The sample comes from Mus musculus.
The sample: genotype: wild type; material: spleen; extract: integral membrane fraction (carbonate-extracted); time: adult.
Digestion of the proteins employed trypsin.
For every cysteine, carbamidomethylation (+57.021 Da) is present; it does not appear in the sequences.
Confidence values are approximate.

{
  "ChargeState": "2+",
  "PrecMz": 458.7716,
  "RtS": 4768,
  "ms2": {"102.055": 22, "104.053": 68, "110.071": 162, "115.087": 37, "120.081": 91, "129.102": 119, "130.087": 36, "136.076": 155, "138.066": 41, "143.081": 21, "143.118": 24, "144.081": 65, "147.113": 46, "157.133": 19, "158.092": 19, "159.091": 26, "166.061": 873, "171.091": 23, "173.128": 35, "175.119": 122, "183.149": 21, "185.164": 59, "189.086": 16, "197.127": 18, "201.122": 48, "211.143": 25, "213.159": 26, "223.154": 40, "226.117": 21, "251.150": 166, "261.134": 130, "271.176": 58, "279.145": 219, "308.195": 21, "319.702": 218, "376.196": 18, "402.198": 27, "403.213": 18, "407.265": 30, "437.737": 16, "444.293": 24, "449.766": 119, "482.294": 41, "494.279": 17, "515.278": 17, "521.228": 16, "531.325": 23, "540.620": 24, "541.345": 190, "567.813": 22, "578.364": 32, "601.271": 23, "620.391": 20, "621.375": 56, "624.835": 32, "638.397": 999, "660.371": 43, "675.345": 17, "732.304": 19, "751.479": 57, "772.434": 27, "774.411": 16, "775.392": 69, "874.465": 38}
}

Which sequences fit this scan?
[Formyl]-HLPPLVGR, good

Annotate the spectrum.
110.071 -> Imm-H; 138.066 -> a1; 158.092 -> y1-NH3; 166.061 -> b1; 175.119 -> y1; 183.149 -> LP-CO internal; 185.164 -> LV-CO internal; 211.143 -> LP internal; 213.159 -> LV internal; 251.150 -> a2; 261.134 -> b2-H2O; 271.176 -> y5++; 279.145 -> b2; 308.195 -> LPP internal; 319.702 -> y6++; 376.196 -> b3; 407.265 -> PPLV internal; 444.293 -> y4; 449.766 -> parent-H2O++; 541.345 -> y5; 621.375 -> y6-NH3; 638.397 -> y6; 751.479 -> y7

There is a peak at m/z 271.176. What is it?
The peak at m/z 271.176 is assigned to y5++, which represents the last 5 residues (PLVGR), charge 2+.

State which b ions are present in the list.
b1, b2 and b3.

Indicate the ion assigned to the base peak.
Peak m/z 638.397 -> y6: the last 6 residues (PPLVGR), charge 1+.

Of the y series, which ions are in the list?
y1, y4, y5, y6 and y7.